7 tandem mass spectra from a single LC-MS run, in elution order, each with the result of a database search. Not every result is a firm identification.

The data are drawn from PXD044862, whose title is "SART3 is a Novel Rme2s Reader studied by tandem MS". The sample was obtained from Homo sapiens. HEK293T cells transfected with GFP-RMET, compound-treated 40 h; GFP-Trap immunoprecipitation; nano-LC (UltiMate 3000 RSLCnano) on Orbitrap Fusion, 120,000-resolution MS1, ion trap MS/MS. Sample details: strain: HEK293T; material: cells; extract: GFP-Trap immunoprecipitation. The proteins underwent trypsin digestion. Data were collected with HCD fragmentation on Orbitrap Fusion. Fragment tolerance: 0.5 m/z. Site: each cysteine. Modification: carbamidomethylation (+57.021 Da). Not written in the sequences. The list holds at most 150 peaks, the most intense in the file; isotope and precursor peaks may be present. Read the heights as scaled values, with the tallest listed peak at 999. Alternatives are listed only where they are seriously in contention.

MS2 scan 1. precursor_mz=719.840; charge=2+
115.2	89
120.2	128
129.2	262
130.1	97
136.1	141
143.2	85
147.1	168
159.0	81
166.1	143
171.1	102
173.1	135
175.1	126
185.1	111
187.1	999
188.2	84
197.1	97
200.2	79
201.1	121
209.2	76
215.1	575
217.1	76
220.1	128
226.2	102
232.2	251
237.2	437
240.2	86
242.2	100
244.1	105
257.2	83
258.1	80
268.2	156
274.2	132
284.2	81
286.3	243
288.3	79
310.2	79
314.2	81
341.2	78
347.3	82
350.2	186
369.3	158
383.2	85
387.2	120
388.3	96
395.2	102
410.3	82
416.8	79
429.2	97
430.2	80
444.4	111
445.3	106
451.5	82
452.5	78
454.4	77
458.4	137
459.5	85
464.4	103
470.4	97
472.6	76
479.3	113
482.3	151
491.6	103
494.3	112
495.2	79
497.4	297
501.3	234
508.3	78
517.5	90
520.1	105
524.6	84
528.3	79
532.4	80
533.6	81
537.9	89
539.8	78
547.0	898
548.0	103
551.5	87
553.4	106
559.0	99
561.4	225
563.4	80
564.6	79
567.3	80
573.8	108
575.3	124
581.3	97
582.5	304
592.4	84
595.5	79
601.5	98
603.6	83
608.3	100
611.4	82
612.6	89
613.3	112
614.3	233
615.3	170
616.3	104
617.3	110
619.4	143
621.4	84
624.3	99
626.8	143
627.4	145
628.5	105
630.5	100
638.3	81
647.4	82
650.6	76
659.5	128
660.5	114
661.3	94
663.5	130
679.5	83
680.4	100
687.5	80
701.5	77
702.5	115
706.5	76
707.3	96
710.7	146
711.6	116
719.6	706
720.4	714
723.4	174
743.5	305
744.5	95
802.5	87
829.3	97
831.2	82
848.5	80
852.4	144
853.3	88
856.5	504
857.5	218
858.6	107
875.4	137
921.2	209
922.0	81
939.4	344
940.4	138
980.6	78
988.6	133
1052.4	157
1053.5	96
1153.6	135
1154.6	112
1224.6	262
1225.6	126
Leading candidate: TLATLSEN(deam)NM(ox)EAK
ID confidence: highly likely, 85%
Alternative assignments: TLATLSENN(deam)M(ox)EAK, less likely, 15%
Bond coverage: 10 of 12
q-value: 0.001
Protein's organism: Homo sapiens
Observed mass: 1437.665 Da
Assigned peaks (top candidate): 147.1 y1; 187.1 a2; 197.1 b2-18; 200.2 y2-18; 201.1 y2-17; 215.1 b2; 268.2 b3-18; 286.3 b3; 347.3 y3; 369.3 b4-18; 387.2 b4; 470.4 y8(2+); 482.3 b5-18; 494.3 y4; 608.3 y5; 706.5 y6-17; 723.4 y6; 852.4 y7; 853.3 y7 iso1; 939.4 y8; 940.4 y8 iso1; 1052.4 y9; 1053.5 y9 iso1; 1153.6 y10; 1154.6 y10 iso1; 1224.6 y11; 1225.6 y11 iso1

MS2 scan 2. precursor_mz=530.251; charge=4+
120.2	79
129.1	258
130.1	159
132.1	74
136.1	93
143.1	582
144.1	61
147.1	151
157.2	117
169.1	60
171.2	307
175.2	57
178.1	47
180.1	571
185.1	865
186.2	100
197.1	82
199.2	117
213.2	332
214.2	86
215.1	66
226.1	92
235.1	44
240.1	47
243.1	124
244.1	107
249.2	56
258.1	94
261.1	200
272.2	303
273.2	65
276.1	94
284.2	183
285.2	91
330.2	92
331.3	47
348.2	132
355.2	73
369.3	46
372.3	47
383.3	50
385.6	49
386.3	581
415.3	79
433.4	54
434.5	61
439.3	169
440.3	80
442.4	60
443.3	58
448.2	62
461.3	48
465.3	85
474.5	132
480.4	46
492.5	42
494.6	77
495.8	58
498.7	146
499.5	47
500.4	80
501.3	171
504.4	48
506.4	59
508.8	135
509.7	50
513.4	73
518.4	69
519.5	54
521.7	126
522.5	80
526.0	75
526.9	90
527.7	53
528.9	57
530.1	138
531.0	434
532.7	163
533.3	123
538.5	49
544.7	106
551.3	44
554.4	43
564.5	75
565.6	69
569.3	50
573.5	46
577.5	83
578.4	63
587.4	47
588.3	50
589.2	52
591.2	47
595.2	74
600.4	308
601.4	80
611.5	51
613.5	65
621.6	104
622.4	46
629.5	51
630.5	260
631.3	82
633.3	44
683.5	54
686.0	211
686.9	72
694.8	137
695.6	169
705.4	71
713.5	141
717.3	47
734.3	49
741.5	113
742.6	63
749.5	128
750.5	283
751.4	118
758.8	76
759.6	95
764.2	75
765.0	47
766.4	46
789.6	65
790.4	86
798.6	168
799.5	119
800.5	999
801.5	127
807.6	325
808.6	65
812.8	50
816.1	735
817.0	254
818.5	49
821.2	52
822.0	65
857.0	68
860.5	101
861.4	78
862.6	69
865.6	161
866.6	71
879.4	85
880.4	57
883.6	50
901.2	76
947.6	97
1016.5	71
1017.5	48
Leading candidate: RQDSLESMKFGDSNTVM(ox)R via the M+1 peak
ID confidence: more likely than not, 70%
Alternative assignments: RQDSLESM(ox)KFGDSNTVMR via the M+1 peak, less likely, 25%
Protein's organism: Homo sapiens
Observed mass: 2116.975 Da (M+1 peak)
Assigned peaks (top candidate): 129.1 a1; 143.1 b2(2+); 157.2 y1-18; 175.2 y1; 474.5 b8(2+); 521.7 y9(2+); 600.4 b5; 601.4 b5 iso1; 694.8 y12(2+); 741.5 b13(2+); 759.6 y13(2+); 798.6 b14(2+); 816.1 y14(2+); 947.6 b8

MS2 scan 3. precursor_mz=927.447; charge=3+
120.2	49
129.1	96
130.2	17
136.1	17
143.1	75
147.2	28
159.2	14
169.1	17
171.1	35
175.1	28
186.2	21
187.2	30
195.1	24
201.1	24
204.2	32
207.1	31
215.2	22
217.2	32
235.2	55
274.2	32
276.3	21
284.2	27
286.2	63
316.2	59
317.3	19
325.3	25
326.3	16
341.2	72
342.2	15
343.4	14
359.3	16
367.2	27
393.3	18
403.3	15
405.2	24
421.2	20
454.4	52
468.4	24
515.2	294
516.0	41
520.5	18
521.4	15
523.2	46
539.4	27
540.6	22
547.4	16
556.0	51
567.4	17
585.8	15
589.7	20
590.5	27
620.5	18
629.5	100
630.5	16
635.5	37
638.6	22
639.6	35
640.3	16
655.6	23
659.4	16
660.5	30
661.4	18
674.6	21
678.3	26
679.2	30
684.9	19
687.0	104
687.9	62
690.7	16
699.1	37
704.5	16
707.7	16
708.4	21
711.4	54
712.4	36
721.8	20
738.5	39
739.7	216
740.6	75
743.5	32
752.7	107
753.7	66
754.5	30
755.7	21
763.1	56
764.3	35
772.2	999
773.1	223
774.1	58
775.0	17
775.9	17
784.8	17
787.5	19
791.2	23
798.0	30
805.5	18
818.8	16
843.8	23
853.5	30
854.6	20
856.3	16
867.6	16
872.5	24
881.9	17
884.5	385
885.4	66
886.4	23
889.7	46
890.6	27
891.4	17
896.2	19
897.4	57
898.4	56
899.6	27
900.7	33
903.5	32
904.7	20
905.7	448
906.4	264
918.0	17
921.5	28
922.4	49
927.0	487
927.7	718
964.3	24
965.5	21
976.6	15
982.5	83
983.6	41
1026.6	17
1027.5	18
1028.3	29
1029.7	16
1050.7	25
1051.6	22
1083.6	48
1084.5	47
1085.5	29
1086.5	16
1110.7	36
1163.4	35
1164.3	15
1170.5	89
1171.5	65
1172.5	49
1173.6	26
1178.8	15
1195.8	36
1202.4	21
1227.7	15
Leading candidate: LVELDGDVNGHKFSVSGEGEGDATYGK
ID confidence: more likely than not, 65%
Observed mass: 2779.319 Da
Assigned peaks: 120.2 F immonium; 129.1 y1-18; 147.2 y1; 204.2 y2; 367.2 y3; 539.4 y5; 711.4 y7; 752.7 y15(2+); 772.2 b23(3+); 897.4 y9; 1083.6 y11; 1170.5 y12; 1171.5 y12 iso1

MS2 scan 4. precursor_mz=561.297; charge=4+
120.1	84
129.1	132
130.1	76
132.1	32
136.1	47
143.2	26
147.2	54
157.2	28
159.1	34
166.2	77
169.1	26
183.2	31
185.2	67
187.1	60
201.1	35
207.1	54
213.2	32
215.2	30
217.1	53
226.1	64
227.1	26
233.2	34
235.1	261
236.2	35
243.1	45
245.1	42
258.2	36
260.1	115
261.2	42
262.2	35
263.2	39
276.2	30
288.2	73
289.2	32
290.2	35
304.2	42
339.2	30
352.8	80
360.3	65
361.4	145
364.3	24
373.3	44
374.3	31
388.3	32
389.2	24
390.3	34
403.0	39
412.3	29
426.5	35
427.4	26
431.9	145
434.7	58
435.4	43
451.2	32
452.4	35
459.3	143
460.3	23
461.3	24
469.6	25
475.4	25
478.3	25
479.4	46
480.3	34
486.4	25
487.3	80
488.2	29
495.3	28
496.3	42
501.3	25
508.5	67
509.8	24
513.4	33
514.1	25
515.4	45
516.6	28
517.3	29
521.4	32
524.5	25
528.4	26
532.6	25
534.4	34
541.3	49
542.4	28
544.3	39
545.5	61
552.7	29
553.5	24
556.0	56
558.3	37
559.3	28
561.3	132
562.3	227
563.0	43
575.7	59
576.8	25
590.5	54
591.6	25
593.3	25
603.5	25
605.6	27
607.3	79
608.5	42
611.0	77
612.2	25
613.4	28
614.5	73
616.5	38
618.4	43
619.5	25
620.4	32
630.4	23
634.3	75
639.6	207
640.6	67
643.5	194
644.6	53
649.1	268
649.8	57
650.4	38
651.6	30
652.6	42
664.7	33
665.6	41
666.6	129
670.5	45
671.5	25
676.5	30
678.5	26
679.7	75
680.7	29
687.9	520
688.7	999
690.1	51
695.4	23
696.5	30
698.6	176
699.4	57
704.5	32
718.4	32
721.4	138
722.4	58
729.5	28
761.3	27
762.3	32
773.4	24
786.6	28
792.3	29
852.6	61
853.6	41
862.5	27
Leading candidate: LPCVHFCQPQRPITFTLK
ID confidence: less likely, 25%
Alternative assignments: CVIDICM(ox)KLEEGKYLILK via the M+1 peak, less likely, 15%
Observed mass: 2241.159 Da
Assigned peaks (top candidate): 120.1 F immonium; 129.1 y1-18; 147.2 y1; 260.1 y2; 361.4 y3; 607.3 b5; 608.5 b5 iso1

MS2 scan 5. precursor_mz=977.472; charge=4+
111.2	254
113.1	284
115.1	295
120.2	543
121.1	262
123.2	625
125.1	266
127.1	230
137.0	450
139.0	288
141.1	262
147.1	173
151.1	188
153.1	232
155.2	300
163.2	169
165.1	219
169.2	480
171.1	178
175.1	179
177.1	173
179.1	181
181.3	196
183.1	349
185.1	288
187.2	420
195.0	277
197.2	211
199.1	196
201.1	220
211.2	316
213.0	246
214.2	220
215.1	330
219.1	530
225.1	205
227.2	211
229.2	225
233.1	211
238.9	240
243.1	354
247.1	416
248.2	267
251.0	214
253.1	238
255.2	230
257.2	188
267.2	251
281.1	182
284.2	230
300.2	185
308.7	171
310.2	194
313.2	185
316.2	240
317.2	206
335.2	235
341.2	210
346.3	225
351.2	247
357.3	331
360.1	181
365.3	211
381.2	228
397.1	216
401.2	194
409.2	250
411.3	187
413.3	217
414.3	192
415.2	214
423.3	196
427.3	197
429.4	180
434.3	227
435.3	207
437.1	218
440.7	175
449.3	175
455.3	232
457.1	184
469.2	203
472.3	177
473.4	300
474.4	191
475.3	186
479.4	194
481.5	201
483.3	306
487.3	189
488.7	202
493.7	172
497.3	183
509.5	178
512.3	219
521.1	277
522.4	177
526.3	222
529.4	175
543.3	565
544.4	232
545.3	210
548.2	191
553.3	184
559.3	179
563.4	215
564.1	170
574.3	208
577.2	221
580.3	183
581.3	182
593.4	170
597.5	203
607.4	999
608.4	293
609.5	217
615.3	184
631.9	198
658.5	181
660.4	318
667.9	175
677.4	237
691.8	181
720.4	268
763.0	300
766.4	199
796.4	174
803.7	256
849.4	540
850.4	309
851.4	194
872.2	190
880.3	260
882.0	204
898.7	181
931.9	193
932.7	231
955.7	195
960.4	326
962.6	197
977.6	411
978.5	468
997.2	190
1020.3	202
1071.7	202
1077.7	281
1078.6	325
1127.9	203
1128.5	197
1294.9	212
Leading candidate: VFVGGLSPDTSEEQIKEYFGAFGEIENIELPM(ox)DTK via the M+1 peak
ID confidence: about even, 60%
Alternative assignments: VFVGGLSPDTSEEQIKEYFGAFGEIEN(deam)IELPM(ox)DTK, less likely, 25%
Protein's organism: Homo sapiens
Observed mass: 3905.859 Da (M+1 peak)
Assigned peaks (top candidate): 120.2 F immonium; 147.1 y1; 219.1 a2; 229.2 b2-18; 247.1 b2; 346.3 b3; 607.4 y5; 608.4 y5 iso1; 660.4 b7; 720.4 y6; 849.4 y7; 850.4 y7 iso1; 962.6 y8; 1294.9 y22(2+) or b24(2+)

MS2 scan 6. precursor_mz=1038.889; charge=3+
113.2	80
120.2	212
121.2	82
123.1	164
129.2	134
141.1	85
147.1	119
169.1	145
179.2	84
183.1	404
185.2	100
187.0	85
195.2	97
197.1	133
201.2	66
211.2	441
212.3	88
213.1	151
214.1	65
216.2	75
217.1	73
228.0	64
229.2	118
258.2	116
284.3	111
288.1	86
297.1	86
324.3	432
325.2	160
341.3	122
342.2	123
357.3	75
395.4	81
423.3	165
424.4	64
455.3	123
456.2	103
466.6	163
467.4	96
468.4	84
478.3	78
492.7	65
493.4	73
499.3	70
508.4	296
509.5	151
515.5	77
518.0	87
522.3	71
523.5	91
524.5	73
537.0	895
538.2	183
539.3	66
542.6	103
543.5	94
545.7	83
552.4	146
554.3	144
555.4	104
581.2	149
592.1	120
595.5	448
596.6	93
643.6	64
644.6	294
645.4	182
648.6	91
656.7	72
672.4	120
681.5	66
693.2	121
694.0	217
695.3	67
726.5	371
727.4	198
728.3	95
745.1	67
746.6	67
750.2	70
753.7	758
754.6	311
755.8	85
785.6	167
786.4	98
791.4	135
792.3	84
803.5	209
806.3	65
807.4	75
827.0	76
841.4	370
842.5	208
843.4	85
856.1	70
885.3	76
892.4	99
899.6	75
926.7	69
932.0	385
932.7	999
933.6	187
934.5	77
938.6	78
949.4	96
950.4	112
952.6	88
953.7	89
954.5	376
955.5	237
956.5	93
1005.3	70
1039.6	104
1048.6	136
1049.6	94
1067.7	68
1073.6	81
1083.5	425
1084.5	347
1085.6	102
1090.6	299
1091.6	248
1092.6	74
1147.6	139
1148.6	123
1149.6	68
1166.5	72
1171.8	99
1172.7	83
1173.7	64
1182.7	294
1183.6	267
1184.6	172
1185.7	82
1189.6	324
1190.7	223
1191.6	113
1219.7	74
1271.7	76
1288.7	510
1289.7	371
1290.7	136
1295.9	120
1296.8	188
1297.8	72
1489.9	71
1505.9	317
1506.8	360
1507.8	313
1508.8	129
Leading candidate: LYFIGHSLGTTIGFVAFSTM(ox)PELAQRIK via the M+1 peak
ID confidence: more likely than not, 75%
Observed mass: 3113.645 Da (M+1 peak)
Assigned peaks: 120.2 F immonium; 147.1 y1; 954.5 y8; 955.5 y8 iso1; 1271.7 y11-18; 1507.8 y13 or b14

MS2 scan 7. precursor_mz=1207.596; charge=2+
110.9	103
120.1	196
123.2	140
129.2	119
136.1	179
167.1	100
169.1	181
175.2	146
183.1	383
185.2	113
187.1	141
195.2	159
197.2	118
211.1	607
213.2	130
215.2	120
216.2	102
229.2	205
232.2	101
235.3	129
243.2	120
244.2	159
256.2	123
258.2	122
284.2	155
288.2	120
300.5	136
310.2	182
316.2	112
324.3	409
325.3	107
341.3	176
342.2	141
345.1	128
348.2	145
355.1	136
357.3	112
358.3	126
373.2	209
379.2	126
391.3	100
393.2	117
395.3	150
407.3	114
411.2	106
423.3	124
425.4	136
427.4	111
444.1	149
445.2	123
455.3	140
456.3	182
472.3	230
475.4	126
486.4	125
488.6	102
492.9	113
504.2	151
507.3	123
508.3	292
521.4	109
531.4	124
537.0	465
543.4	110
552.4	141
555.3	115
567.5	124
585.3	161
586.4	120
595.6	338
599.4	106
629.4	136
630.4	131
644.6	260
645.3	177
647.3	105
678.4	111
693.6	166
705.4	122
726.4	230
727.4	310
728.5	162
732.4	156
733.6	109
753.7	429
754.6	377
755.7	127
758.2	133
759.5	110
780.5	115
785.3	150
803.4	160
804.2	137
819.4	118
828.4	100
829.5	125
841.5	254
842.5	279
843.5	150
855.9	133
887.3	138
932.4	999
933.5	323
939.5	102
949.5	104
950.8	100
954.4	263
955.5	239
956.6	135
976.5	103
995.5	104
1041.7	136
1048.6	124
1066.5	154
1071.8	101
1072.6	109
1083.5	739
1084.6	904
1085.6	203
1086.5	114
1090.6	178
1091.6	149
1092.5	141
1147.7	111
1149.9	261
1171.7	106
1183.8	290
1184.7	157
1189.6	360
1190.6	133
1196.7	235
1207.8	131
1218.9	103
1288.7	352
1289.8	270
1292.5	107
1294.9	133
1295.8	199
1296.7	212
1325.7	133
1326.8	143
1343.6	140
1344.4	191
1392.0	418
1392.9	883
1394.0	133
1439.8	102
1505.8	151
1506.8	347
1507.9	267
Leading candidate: SGVEVLFNELEIPVEEYSFGR via the M+1 peak
ID confidence: more likely than not, 75%
Alternative assignments: SGVEVLFN(deam)ELEIPVEEYSFGR, less likely, 15%
Protein's organism: Homo sapiens
Observed mass: 2413.177 Da (M+1 peak)
Assigned peaks (top candidate): 120.1 F immonium; 136.1 Y immonium; 175.2 y1; 232.2 y2; 244.2 b3; 345.1 a4; 355.1 b4-18; 373.2 b4; 379.2 y3; 472.3 b5; 585.3 b6; 629.4 y5; 732.4 b7; 758.2 y6; 828.4 b8-18; 829.5 b8-17; 887.3 y7; 1083.5 y9; 1196.7 y10; 1325.7 y11